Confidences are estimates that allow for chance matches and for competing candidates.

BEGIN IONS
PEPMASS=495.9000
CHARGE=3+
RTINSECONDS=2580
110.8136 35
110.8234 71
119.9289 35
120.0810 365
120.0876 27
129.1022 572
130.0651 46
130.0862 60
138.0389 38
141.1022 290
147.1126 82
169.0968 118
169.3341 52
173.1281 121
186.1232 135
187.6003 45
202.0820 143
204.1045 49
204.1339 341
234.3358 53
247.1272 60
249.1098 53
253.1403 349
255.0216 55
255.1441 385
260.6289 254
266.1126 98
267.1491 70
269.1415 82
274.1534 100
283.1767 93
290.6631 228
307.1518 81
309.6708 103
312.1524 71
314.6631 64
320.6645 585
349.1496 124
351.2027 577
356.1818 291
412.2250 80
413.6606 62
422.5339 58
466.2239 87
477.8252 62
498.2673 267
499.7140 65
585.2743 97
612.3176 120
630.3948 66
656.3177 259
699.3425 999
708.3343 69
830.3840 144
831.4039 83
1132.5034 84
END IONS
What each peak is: 147.1126 [y1] | 204.1339 [y2] | 351.2027 [y3] | 498.2673 [y4] | 612.3176 [y5] | 699.3425 [y6] | 830.3840 [y7] | 169.0968 [b2] | 656.3177 [b7] | 129.1022 [y1-H2O] | 130.0862 [y1-NH3] | 186.1232 [y2-H2O] | 141.1022 [a2] | 202.0820 [internal SN] | 283.1767 [internal PGK] | 349.1496 [internal SNF] | 120.0810 [imm F]
Best hit: APGKGNMMSNFFGK
Estimated confidence: 0.90
Modifications: none
Chemical formula: C65H100N18O18S2
Calculated monoisotopic mass: 1484.6904 Da
Precursor error: -8.2 ppm
Bond coverage: 8 of 13
Source protein: DNA polymerase delta subunit 3 (POLD3, Q15054)
Location: 228-241
Protein's organism: Homo sapiens
Neutral mass: 1484.678 Da

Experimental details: Sample origin: Homo sapiens. The enzyme used for digestion was trypsin. Fragmentation: HCD.